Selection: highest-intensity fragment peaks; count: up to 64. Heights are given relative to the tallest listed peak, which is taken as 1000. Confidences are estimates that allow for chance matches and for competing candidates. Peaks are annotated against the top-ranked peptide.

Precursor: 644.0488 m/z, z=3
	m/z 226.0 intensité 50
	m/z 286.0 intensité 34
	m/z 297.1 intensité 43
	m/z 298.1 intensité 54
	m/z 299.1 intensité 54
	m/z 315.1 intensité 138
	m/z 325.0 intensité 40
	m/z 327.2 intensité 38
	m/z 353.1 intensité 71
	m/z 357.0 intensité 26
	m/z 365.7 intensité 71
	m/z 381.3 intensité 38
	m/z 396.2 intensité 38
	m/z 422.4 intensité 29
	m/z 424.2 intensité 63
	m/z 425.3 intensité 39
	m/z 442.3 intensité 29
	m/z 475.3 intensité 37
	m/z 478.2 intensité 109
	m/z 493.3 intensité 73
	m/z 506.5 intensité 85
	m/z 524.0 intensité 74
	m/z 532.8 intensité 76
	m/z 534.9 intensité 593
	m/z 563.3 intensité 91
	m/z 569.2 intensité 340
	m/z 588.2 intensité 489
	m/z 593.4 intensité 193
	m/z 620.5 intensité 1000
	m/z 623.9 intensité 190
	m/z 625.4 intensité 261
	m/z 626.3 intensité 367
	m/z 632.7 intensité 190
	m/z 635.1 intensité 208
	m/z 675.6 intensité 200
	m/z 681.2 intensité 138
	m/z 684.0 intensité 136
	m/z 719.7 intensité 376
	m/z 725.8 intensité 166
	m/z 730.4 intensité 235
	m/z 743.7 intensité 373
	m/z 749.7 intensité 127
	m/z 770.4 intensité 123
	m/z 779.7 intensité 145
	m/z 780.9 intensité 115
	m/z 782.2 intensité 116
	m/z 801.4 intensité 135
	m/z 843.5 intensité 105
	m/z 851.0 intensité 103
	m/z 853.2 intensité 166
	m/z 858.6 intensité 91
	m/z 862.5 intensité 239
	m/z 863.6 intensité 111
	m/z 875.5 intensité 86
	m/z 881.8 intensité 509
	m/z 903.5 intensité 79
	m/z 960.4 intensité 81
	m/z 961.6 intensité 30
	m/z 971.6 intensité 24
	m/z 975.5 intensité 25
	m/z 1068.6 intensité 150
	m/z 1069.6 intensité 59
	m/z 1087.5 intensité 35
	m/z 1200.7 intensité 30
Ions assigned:
* 226.0 = b3
* 297.1 = y5^2
* 365.7 = y6^2
* 422.4 = y7^2
* 475.3 = b6-18
* 493.3 = b6
* 506.5 = y4
* 534.9 = y9^2
* 569.2 = y16^3
* 588.2 = y17^3
* 593.4 = y5
* 684.0 = y12^2
* 719.7 = y13^2
* 730.4 = y6
* 843.5 = y7
* 853.2 = y16^2
* 862.5 = b10
* 863.6 = b10 iso1
* 875.5 = b18^2
* 881.8 = y17^2
* 971.6 = y8
* 1068.6 = y9
* 1087.5 = b12
* 1200.7 = b13
Leading candidate: APGPGLAQGLPQLHSLVLR[+6.0201] - high, 99%
Molecular formula: C81[13C]6H146N26O23
Monoisotopic mass: 1929.1255 Da
Precursor mass error: -0.5 ppm
Bond coverage: 11 of 18
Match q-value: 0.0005
Protein match: Leucine-rich repeat-containing protein 47 (LRRC47, Q8N1G4)

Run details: Source species: Homo sapiens. Proteins were cut into peptides with trypsin. The data come from LTQ Orbitrap Elite. Fragment m/z values are accurate only to about 0.5.